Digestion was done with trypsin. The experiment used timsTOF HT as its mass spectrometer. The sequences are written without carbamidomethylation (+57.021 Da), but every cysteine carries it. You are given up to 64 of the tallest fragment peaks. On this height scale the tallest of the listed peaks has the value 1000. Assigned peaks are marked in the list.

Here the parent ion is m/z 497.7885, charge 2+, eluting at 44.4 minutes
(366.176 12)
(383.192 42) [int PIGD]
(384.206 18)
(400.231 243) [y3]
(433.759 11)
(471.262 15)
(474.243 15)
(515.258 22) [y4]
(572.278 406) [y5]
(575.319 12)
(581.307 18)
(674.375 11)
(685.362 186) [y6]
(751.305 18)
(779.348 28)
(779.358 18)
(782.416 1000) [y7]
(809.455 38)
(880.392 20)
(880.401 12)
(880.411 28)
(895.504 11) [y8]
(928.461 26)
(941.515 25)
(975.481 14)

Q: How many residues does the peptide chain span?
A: Residue count: 9.

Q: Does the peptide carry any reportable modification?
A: No, there is none to report.

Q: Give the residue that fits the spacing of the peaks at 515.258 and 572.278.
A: The match is glycine (G): gap 57.020, residue mass 57.021.

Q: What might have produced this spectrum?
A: VIPIGDPQR
Match confidence: 0.99

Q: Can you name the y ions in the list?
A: y3, y4, y5, y6, y7 and y8.

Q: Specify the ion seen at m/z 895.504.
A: The ion at m/z 895.504 is y8, corresponding to the last 8 residues (IPIGDPQR), charge 1+.

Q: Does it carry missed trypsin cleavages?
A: There are none.